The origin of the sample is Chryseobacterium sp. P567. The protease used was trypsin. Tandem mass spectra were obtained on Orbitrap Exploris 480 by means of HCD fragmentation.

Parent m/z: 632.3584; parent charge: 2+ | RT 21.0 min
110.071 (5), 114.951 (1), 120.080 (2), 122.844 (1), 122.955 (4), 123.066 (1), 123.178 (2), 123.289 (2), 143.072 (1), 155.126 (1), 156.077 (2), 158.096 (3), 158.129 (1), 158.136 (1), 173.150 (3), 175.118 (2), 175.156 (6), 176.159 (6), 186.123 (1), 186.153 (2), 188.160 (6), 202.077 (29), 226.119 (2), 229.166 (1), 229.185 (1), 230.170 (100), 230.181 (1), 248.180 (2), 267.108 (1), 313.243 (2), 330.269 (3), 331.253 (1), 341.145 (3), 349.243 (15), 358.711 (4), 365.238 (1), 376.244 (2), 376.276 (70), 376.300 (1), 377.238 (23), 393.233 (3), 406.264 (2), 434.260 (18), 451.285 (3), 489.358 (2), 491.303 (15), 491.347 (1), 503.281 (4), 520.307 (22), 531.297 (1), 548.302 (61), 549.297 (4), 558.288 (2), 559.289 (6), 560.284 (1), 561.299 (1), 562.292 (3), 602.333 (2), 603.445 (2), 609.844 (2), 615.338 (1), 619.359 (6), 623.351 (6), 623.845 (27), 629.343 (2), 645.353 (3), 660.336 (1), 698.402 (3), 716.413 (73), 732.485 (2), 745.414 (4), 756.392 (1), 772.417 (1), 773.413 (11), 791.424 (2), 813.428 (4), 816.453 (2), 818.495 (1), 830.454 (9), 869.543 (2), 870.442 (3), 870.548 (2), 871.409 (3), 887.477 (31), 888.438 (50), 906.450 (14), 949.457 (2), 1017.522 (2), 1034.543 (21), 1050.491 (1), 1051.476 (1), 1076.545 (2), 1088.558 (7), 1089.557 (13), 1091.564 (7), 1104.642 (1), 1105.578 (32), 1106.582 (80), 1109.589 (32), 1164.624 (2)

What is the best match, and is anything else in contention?
[TMT6plex]-FGNPQDK[TMT6plex], confident

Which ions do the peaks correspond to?
immonium F	120.08
internal PQ	226.12
intact tag	230.17
internal PQD	341.15
a1	349.24
y4^2	358.71
y1	376.28
b1	377.24
a2	406.26
b2	434.26
y2	491.30
a3	520.31
b3	548.30
y3-NH3	602.33
y3	619.36
parent-H2O^2	623.35
parent-NH3^2	623.85
b4	645.35
y4-H2O	698.40
y4	716.41
a5	745.41
b5-NH3	756.39
b5	773.41
y5-NH3	813.43
y5	830.45
b6-NH3	871.41
y6	887.48
b6	888.44

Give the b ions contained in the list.
b1, b2, b3, b4, b5 and b6.

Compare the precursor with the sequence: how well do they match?
Calculated m/z 632.3585 implies an error of -0.2 ppm.

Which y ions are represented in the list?
y1, y2, y3, y4, y5 and y6.

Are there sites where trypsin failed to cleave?
Zero.